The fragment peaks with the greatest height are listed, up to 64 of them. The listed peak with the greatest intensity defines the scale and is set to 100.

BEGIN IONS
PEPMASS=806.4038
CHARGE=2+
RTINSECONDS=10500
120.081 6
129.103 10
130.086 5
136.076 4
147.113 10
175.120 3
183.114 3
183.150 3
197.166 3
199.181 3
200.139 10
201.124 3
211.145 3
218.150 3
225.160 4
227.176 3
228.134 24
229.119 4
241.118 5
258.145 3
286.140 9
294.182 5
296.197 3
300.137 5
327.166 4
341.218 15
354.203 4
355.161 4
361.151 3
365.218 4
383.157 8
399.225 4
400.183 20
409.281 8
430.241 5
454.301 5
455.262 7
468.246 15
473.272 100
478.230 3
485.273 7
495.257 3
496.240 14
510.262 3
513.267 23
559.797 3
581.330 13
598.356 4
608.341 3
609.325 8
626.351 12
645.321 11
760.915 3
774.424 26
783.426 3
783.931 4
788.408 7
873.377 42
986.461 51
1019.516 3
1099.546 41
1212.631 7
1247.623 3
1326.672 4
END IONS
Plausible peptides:
1. GDINLLIC[Nethylmaleimide]GDPGTAK (confident)
Chemical formula: C69H114N18O24S
Precursor error: -2.7 ppm
Backbone bonds with an ion: 9 of 14
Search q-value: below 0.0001
Protein: DNA replication licensing factor Mcm2 (Mcm2, P49735)
Protein positions: 500-514
Protein's organism: Drosophila melanogaster
Neutral mass: 1610.793 Da
Order taken from the database: G1-I3, G9-D10, P11-T13
Fragment annotation: 129.103 = y1-H2O | 130.086 = y1-NH3 | 147.113 = y1 | 199.181 = internal LL-CO | 200.139 = y2-H2O | 201.124 = y2-NH3 | 218.150 = y2 | 227.176 = internal LL | 228.134 = internal IN | 229.119 = internal DI | 258.145 = a3 | 286.140 = b3 | 327.166 = internal PGTA | 341.218 = internal INL | 383.157 = b4-NH3 | 400.183 = b4 | 454.301 = internal INLL | 455.262 = y5-H2O | 473.272 = y5 | 485.273 = a5 | 495.257 = b5-H2O | 496.240 = b5-NH3 | 513.267 = b5 | 598.356 = a6 | 608.341 = b6-H2O | 609.325 = b6-NH3 | 626.351 = b6 | 645.321 = y7 | 873.377 = y8 | 986.461 = y9 | 1099.546 = y10 | 1212.631 = y11 | 1326.672 = y12

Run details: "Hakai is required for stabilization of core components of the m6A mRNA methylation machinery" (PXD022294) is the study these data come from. This one is from Drosophila melanogaster. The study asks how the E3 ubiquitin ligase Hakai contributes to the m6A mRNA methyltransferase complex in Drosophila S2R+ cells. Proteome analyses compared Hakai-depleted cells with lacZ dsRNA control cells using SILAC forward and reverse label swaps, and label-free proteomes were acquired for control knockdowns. Experimental condition: strain: S2R+; material: cells; genotype: control knockdown (lacZ dsRNA). The proteins were cleaved with trypsin. These are HCD spectra acquired on Q Exactive Plus.